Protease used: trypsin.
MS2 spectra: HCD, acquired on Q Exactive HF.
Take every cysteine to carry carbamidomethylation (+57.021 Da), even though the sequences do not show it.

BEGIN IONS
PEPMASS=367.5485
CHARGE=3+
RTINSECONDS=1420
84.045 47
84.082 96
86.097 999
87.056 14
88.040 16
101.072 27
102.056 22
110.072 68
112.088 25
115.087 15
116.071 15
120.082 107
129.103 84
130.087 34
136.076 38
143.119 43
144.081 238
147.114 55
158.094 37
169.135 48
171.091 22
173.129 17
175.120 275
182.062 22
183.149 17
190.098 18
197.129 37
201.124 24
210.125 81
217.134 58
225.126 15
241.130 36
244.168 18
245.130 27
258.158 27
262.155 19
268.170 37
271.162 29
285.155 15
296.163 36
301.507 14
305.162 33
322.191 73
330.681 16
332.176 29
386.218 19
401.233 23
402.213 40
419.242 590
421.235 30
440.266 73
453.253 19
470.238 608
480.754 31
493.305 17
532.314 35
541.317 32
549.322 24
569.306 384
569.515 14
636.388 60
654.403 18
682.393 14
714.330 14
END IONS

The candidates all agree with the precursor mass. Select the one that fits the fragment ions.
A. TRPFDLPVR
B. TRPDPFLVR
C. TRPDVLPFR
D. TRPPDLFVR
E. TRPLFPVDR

Answer: C
Matched ions (b and y): 2 for A, 3 for B, 9 for C, 2 for D and 2 for E.

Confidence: confident
Assignments: immonium L/I = 86.097, immonium D = 88.040, immonium R-NH3 = 112.088, immonium F = 120.082, y(1)-NH3 = 158.094, y(1) = 175.120, y(3) 2+ = 210.125, int PF-CO = 217.134, b(2)-NH3 = 241.130, int PF = 245.130, b(2) = 258.158, b(5) 2+ = 285.155, y(2)-NH3 = 305.162, y(2) = 322.191, y(3)-H2O = 401.233, y(3)-NH3 = 402.213, y(3) = 419.242, b(4) = 470.238, b(5) = 569.306, b(6) = 682.393